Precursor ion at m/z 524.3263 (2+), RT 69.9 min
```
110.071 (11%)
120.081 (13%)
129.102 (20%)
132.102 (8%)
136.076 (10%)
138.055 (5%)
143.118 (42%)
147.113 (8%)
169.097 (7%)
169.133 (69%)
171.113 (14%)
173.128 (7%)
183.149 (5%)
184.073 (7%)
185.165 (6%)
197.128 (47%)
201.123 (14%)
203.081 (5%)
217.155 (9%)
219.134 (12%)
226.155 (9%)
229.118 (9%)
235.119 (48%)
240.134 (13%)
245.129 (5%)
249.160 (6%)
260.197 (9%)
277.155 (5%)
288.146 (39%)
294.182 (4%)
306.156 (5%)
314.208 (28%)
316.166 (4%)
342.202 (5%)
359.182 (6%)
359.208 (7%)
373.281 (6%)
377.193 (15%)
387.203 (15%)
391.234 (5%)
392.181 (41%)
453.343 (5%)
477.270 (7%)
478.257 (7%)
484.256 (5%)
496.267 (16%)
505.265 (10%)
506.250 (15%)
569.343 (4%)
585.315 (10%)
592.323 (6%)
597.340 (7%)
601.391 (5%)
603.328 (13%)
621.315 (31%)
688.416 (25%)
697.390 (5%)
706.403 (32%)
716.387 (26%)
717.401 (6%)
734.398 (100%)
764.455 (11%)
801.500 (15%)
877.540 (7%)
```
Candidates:
#1 AVLYDIILK | strong
Theoretical neutral mass: 1046.6376 Da
Precursor error: +0.4 ppm
Bond coverage: 6 of 8
Protein's organism: Homo sapiens
Observed mass: 1046.638 Da
Residues the ladder does not order: A1-V2, D5-I6
Explained peaks: 129.102 (y1-H2O) | 136.076 (imm(Y)) | 143.118 (a2) | 147.113 (y1) | 171.113 (b2) | 260.197 (y2) | 373.281 (y3) | 601.391 (y5) | 764.455 (y6) | 877.540 (y7)

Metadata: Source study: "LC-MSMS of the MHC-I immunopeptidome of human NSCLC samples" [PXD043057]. Derived from Homo sapiens. Proteolytic digestion was not part of the sample preparation. The instrument in this experiment was orbitrap.